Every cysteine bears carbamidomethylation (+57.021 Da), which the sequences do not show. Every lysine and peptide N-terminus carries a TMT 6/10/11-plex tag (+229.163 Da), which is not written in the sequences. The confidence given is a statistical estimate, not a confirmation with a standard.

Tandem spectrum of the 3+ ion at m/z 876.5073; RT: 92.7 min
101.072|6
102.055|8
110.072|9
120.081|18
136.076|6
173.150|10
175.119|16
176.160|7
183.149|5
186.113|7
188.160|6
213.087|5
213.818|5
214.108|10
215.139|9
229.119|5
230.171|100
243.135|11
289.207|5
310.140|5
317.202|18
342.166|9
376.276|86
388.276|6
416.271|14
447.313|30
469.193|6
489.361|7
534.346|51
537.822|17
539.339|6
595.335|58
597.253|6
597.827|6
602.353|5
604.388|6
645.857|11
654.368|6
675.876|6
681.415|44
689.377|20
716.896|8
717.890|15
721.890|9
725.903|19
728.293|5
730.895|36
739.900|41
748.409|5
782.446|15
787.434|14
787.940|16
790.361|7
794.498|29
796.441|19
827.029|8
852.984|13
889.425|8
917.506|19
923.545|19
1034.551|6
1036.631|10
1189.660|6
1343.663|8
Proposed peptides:
1) SVWKDDTSTILELFSAK - 99%
PTMs: only the fixed ones; Source protein: Titin (Ttn, A2ASS6); Location: 5703-5719
Assignments:
mz,ion
376.276,y1 +K
447.313,y2 +A
534.346,y3 +S
681.415,y4 +F
794.498,y5 +L
923.545,y6 +E
1036.631,y7 +L
317.202,b1 +S
416.271,b2 +V
602.353,b3 +W
537.822,b5^2 +KD
1189.660,b6 +D
595.335,b6^2
645.857,b7^2 +T
689.377,b8^2 +S
739.900,b9^2 +T
796.441,b10^2 +I
852.984,b11^2 +L
917.506,b12^2 +E
730.895,b9-H2O^2
787.434,b10-H2O^2
289.207,a1
388.276,a2
215.139,int. TI
243.135,int. LE
102.055,imm E
120.081,imm F
230.171,intact tag
787.940,b10-H2O^2 M+1

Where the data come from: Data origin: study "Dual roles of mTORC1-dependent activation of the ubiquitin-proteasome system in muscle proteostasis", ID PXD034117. Origin (species): Mus musculus. Recorded for this sample: material: skeletal muscle. Digested with trypsin. Mass spectrometer used: Q Exactive HF.